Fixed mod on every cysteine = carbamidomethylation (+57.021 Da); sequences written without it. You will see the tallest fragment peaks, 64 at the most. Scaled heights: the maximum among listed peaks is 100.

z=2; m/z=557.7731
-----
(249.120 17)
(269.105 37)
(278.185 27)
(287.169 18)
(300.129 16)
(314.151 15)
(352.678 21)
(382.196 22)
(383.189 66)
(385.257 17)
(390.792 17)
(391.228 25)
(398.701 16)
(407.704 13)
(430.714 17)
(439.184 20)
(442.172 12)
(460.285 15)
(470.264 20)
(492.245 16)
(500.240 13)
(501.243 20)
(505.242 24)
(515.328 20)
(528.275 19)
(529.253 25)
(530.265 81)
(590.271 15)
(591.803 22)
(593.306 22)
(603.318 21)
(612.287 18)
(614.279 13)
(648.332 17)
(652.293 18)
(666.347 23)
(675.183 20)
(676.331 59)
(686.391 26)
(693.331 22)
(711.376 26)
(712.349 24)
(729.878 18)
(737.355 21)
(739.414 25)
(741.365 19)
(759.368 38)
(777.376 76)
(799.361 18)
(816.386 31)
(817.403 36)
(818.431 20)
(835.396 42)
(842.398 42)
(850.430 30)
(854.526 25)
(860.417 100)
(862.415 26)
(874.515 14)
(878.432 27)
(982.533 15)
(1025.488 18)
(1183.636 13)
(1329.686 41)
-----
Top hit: MHIFFTTFA (very strong, 99%)
Mods: none
Molecular formula: C55H75N11O12S
Calculated mass: 1113.5317 Da
Precursor error: -0.1 ppm
Matched intensity: 29%
Backbone bonds with an ion: 8 of 8
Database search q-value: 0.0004
Source protein: Fibulin-2 (FBLN2, P98095)
Position in protein: 1175-1183
Observed mass: 1113.532 Da
Cleavage: one end was not made by the enzyme
Labelled peaks:
-----
(249.120 17) "?"
(269.105 37) "b2"
(278.185 27) "?"
(287.169 18) "?"
(300.129 16) "?"
(314.151 15) "?"
(352.678 21) "?"
(382.196 22) "b3"
(383.189 66) "?"
(385.257 17) "?"
(390.792 17) "?"
(391.228 25) "?"
(398.701 16) "?"
(407.704 13) "?"
(430.714 17) "b7-H2O 2+"
(439.184 20) "?"
(442.172 12) "?"
(460.285 15) "?"
(470.264 20) "?"
(492.245 16) "y8 2+"
(500.240 13) "?"
(501.243 20) "?"
(505.242 24) "?"
(515.328 20) "?"
(528.275 19) "?"
(529.253 25) "b4"
(530.265 81) "?"
(590.271 15) "?"
(591.803 22) "?"
(593.306 22) "?"
(603.318 21) "?"
(612.287 18) "?"
(614.279 13) "?"
(648.332 17) "a5"
(652.293 18) "?"
(666.347 23) "?"
(675.183 20) "?"
(676.331 59) "b5"
(686.391 26) "?"
(693.331 22) "?"
(711.376 26) "?"
(712.349 24) "?"
(729.878 18) "?"
(737.355 21) "?"
(739.414 25) "?"
(741.365 19) "?"
(759.368 38) "b6-H2O"
(777.376 76) "b6"
(799.361 18) "?"
(816.386 31) "?"
(817.403 36) "?"
(818.431 20) "?"
(835.396 42) "?"
(842.398 42) "?"
(850.430 30) "a7"
(854.526 25) "?"
(860.417 100) "b7-H2O"
(862.415 26) "?"
(874.515 14) "?"
(878.432 27) "b7"
(982.533 15) "?"
(1025.488 18) "b8"
(1183.636 13) "?"
(1329.686 41) "?"
-----

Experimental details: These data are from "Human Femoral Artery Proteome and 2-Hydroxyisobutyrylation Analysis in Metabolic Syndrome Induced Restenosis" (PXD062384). The sample derives from Homo sapiens. For digestion, trypsin was used. Recorded on timsTOF Pro. Note that fragments of known charge are reported as if singly charged.